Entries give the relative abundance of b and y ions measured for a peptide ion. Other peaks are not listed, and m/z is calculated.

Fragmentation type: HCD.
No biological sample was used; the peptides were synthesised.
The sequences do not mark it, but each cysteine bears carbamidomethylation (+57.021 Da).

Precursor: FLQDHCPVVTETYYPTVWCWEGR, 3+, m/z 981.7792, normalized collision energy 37
m/z 175.119: 10.9 = y1+
m/z 181.095: 17.2 = y3++
m/z 232.140: 27.4 = y2+
m/z 261.160: 4.8 = b2+
m/z 361.183: 7.7 = y3+
m/z 389.218: 2.8 = b3+
m/z 401.171: 5.4 = b6++
m/z 449.697: 2.8 = b7++
m/z 499.232: 10.3 = b8++
m/z 504.245: 5.0 = b4+
m/z 547.262: 14.6 = y4+
m/z 595.774: 3.3 = y9++
m/z 599.290: 2.7 = b10++
m/z 641.304: 16.8 = b5+
m/z 707.293: 21.2 = y5+
m/z 801.335: 46.5 = b6+
m/z 893.372: 44.1 = y6+
m/z 898.388: 2.9 = b7+
m/z 992.441: 18.6 = y7+
m/z 997.456: 35.9 = b8+
m/z 1093.488: 13.5 = y8+
m/z 1096.524: 30.7 = b9+
m/z 1190.541: 100.0 = y9+
m/z 1197.572: 3.0 = b10+
m/z 1353.604: 20.8 = y10+
m/z 1427.662: 2.9 = b12+
m/z 1516.668: 4.8 = y11+

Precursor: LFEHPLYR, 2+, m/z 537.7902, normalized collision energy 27
m/z 175.119: 6.5 = y1+
m/z 261.160: 22.6 = b2+
m/z 274.663: 1.4 = y4++
m/z 338.182: 3.4 = y2+
m/z 343.193: 34.4 = y5++
m/z 390.202: 5.3 = b3+
m/z 407.714: 22.8 = y6++
m/z 451.266: 2.2 = y3+
m/z 481.248: 43.5 = y7++
m/z 527.261: 22.7 = b4+
m/z 548.319: 100.0 = y4+
m/z 624.314: 0.8 = b5+
m/z 685.378: 34.1 = y5+
m/z 737.398: 1.9 = b6+
m/z 814.421: 39.2 = y6+
m/z 900.461: 2.0 = b7+
m/z 961.489: 6.4 = y7+

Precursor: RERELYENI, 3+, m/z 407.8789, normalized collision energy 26
m/z 132.102: 7.9 = y1+
m/z 246.145: 1.6 = y2+
m/z 286.151: 3.7 = b2+
m/z 342.693: 11.1 = b5++
m/z 424.225: 44.0 = b6++
m/z 488.746: 54.1 = b7++
m/z 538.251: 0.8 = y4+
m/z 545.767: 100.0 = b8++

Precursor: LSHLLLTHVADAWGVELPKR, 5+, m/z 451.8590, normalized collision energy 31
m/z 175.119: 22.1 = y1+
m/z 200.637: 9.9 = y3++
m/z 201.123: 10.4 = b2+
m/z 257.179: 8.9 = y4++
m/z 303.214: 4.8 = y2+
m/z 321.700: 16.8 = y5++
m/z 338.182: 33.0 = b3+
m/z 371.235: 15.6 = y6++
m/z 399.745: 100.0 = y7++
m/z 400.267: 89.2 = y3+
m/z 451.266: 23.7 = b4+
m/z 458.274: 26.8 = b8++
m/z 492.785: 11.1 = y8++
m/z 507.808: 12.1 = b9++
m/z 513.351: 42.3 = y4+
m/z 528.303: 3.0 = y9++
m/z 543.327: 6.9 = b10++
m/z 564.350: 15.4 = b5+
m/z 564.646: 2.9 = y15+++
m/z 585.817: 2.6 = y10++
m/z 600.840: 66.2 = b11++
m/z 602.340: 6.9 = y16+++
m/z 619.340: 5.3 = b17+++
m/z 636.359: 12.6 = b12++
m/z 642.393: 81.2 = y5+
m/z 670.870: 3.9 = y12++
m/z 677.434: 5.3 = b6+
m/z 741.462: 7.6 = y6+
m/z 757.909: 2.6 = b14++
m/z 778.482: 5.2 = b7+
m/z 798.483: 19.9 = y7+
m/z 915.541: 2.7 = b8+

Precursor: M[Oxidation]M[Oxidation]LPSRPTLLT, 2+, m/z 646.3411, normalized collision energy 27
m/z 120.066: 17.5 = y1+
m/z 233.150: 10.4 = y2+
m/z 295.078: 40.8 = b2+
m/z 408.162: 31.7 = b3+
m/z 473.728: 7.9 = b8++
m/z 499.306: 12.2 = y9++
m/z 530.270: 67.4 = b9++
m/z 572.823: 17.1 = y10++
m/z 586.812: 49.8 = b10++
m/z 748.348: 7.1 = b6+
m/z 884.520: 100.0 = y8+
m/z 946.448: 6.8 = b8+
m/z 997.604: 27.5 = y9+
m/z 1059.533: 27.3 = b9+
m/z 1172.617: 12.9 = b10+

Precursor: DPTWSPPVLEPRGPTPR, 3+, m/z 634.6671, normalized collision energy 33
m/z 175.119: 2.3 = y1+
m/z 213.087: 9.0 = b2+
m/z 272.172: 1.4 = y2+
m/z 314.135: 20.3 = b3+
m/z 390.727: 17.4 = y7++
m/z 500.214: 1.7 = b4+
m/z 511.791: 1.9 = y9++
m/z 527.294: 2.8 = y5+
m/z 561.325: 2.0 = y10++
m/z 587.246: 2.8 = b5+
m/z 609.851: 19.3 = y11++
m/z 658.378: 93.6 = y12++
m/z 701.894: 100.0 = y13++
m/z 780.448: 6.6 = y7+
m/z 794.933: 38.3 = y14++
m/z 845.457: 16.9 = y15++
m/z 909.490: 0.4 = y8+
m/z 1022.574: 0.5 = y9+
m/z 1121.643: 0.4 = y10+
m/z 1218.695: 0.5 = y11+

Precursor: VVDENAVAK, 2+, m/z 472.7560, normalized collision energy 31
m/z 147.113: 3.8 = y1+
m/z 199.144: 21.0 = b2+
m/z 218.150: 6.4 = y2+
m/z 314.171: 2.0 = b3+
m/z 317.218: 5.2 = y3+
m/z 388.255: 2.3 = y4+
m/z 423.222: 2.0 = y8++
m/z 502.298: 5.3 = y5+
m/z 628.294: 2.0 = b6+
m/z 631.341: 9.3 = y6+
m/z 746.368: 100.0 = y7+
m/z 845.436: 24.7 = y8+

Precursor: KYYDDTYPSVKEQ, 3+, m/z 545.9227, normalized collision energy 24
m/z 147.076: 5.4 = y1+
m/z 276.119: 0.6 = y2+
m/z 292.166: 0.7 = b2+
m/z 344.187: 100.0 = y6++
m/z 393.669: 2.6 = b6++
m/z 404.214: 3.1 = y3+
m/z 425.719: 6.2 = y7++
m/z 455.229: 0.9 = b3+
m/z 503.282: 4.0 = y4+
m/z 570.256: 1.2 = b4+
m/z 590.314: 11.9 = y5+
m/z 685.283: 3.9 = b5+
m/z 687.367: 62.6 = y6+
m/z 745.346: 0.6 = b12++
m/z 786.330: 40.6 = b6+
m/z 850.430: 0.8 = y7+
m/z 949.394: 23.3 = b7+

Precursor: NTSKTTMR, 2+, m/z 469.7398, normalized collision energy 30
m/z 175.119: 25.1 = y1+
m/z 216.098: 29.2 = b2+
m/z 306.159: 3.3 = y2+
m/z 318.679: 10.7 = y5++
m/z 362.195: 27.1 = y6++
m/z 407.207: 17.9 = y3+
m/z 412.718: 42.5 = y7++
m/z 431.225: 4.3 = b4+
m/z 508.255: 79.2 = y4+
m/z 636.350: 37.3 = y5+
m/z 723.382: 100.0 = y6+
m/z 824.429: 10.0 = y7+

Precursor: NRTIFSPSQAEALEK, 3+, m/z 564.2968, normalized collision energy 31
m/z 147.113: 10.4 = y1+
m/z 271.151: 3.0 = b2+
m/z 276.155: 9.4 = y2+
m/z 316.679: 2.2 = b5++
m/z 360.195: 9.8 = b6++
m/z 372.199: 5.4 = b3+
m/z 389.239: 7.6 = y3+
m/z 408.722: 4.1 = b7++
m/z 438.227: 1.0 = y8++
m/z 452.238: 3.3 = b8++
m/z 460.277: 15.9 = y4+
m/z 485.283: 38.9 = b4+
m/z 486.753: 56.8 = y9++
m/z 516.267: 1.5 = b9++
m/z 530.269: 7.7 = y10++
m/z 551.786: 3.8 = b10++
m/z 589.319: 18.9 = y5+
m/z 632.352: 53.0 = b5+
m/z 651.826: 0.5 = b12++
m/z 660.346: 44.1 = y12++
m/z 660.356: 44.1 = y6+
m/z 719.383: 100.0 = b6+
m/z 788.415: 25.5 = y7+
m/z 816.436: 0.9 = b7+
m/z 875.447: 34.5 = y8+
m/z 903.468: 7.4 = b8+
m/z 972.500: 21.0 = y9+
m/z 1031.527: 1.9 = b9+
m/z 1059.532: 3.6 = y10+